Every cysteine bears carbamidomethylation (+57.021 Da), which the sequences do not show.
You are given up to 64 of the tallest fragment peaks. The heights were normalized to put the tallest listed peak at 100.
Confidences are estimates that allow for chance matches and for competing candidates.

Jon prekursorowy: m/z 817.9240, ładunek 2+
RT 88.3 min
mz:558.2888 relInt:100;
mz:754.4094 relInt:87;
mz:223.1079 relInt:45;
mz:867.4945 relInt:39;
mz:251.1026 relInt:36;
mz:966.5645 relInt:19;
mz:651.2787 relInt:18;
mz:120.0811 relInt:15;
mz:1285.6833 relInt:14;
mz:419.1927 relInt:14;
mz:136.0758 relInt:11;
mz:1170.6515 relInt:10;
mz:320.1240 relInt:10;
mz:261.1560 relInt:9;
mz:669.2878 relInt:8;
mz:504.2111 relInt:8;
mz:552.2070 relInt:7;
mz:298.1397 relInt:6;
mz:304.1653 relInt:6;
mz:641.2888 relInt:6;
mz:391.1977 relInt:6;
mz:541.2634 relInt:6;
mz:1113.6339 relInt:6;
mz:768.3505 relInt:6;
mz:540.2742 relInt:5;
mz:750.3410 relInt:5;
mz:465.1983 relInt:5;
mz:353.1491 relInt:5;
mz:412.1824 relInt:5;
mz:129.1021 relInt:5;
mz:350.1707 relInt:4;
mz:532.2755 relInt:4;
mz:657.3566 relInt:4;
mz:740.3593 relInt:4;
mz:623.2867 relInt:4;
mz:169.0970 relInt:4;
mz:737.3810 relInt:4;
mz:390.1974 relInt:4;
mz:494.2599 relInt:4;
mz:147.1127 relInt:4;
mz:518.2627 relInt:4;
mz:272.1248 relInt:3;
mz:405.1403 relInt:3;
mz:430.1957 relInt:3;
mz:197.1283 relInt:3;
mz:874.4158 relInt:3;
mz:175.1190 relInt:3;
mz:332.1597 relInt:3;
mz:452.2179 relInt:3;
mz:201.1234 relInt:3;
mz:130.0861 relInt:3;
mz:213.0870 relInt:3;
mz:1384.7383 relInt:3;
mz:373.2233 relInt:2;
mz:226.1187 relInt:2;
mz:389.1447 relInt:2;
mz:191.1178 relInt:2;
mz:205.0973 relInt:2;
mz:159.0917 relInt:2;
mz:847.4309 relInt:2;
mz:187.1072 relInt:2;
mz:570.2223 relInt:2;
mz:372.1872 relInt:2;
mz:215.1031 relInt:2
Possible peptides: {"SYVDGFVIPVPAENK": "99%"}
Precursor error: -1.1 ppm | Intensity explained: 90% | Precursor neutral mass: 1633.833 Da | Order taken from the database: S1-Y2, P11-A12
Peak labels:
mz:558.2888 relInt:100 ann:y5;
mz:754.4094 relInt:87 ann:y7;
mz:223.1079 relInt:45 ann:a2;
mz:867.4945 relInt:39 ann:y8;
mz:251.1026 relInt:36 ann:b2;
mz:966.5645 relInt:19 ann:y9;
mz:651.2787 relInt:18 ann:b6-H2O;
mz:120.0811 relInt:15 ann:imm. F;
mz:1285.6833 relInt:14 ann:y12;
mz:419.1927 relInt:14 ann:internal VDGF;
mz:136.0758 relInt:11 ann:imm. Y;
mz:1170.6515 relInt:10 ann:y11;
mz:320.1240 relInt:10 ann:internal DGF;
mz:261.1560 relInt:9 ann:y2;
mz:669.2878 relInt:8 ann:b6;
mz:504.2111 relInt:8 ann:b5-H2O;
mz:552.2070 relInt:7 ann:?;
mz:298.1397 relInt:6 ann:internal PAE;
mz:304.1653 relInt:6 ann:internal GFV;
mz:641.2888 relInt:6 ann:a6;
mz:391.1977 relInt:6 ann:?;
mz:541.2634 relInt:6 ann:y5-NH3;
mz:1113.6339 relInt:6 ann:y10;
mz:768.3505 relInt:6 ann:b7;
mz:540.2742 relInt:5 ann:y5-H2O;
mz:750.3410 relInt:5 ann:b7-H2O;
mz:465.1983 relInt:5 ann:b4;
mz:353.1491 relInt:5 ann:?;
mz:412.1824 relInt:5 ann:internal PAEN;
mz:129.1021 relInt:5 ann:y1-H2O;
mz:350.1707 relInt:4 ann:b3;
mz:532.2755 relInt:4 ann:?;
mz:657.3566 relInt:4 ann:y6;
mz:740.3593 relInt:4 ann:a7;
mz:623.2867 relInt:4 ann:?;
mz:169.0970 relInt:4 ann:internal PA;
mz:737.3810 relInt:4 ann:y7-NH3;
mz:390.1974 relInt:4 ann:y3;
mz:494.2599 relInt:4 ann:internal PVPAE;
mz:147.1127 relInt:4 ann:y1;
mz:518.2627 relInt:4 ann:?;
mz:272.1248 relInt:3 ann:internal VDG;
mz:405.1403 relInt:3 ann:?;
mz:430.1957 relInt:3 ann:?;
mz:197.1283 relInt:3 ann:internal PV;
mz:874.4158 relInt:3 ann:?;
mz:175.1190 relInt:3 ann:?;
mz:332.1597 relInt:3 ann:b3-H2O;
mz:452.2179 relInt:3 ann:?;
mz:201.1234 relInt:3 ann:?;
mz:130.0861 relInt:3 ann:y1-NH3;
mz:213.0870 relInt:3 ann:?;
mz:1384.7383 relInt:3 ann:y13;
mz:373.2233 relInt:2 ann:?;
mz:226.1187 relInt:2 ann:?;
mz:389.1447 relInt:2 ann:?;
mz:191.1178 relInt:2 ann:?;
mz:205.0973 relInt:2 ann:internal GF;
mz:159.0917 relInt:2 ann:?;
mz:847.4309 relInt:2 ann:?;
mz:187.1072 relInt:2 ann:internal VD-CO;
mz:570.2223 relInt:2 ann:?;
mz:372.1872 relInt:2 ann:y3-H2O;
mz:215.1031 relInt:2 ann:internal VD

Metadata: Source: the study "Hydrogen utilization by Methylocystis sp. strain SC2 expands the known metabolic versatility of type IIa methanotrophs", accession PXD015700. Derived from Methylocystis hydrogenophila. Sample details: strain: SC2; material: cells. Peptides were generated by digestion with trypsin. MS used: Q Exactive.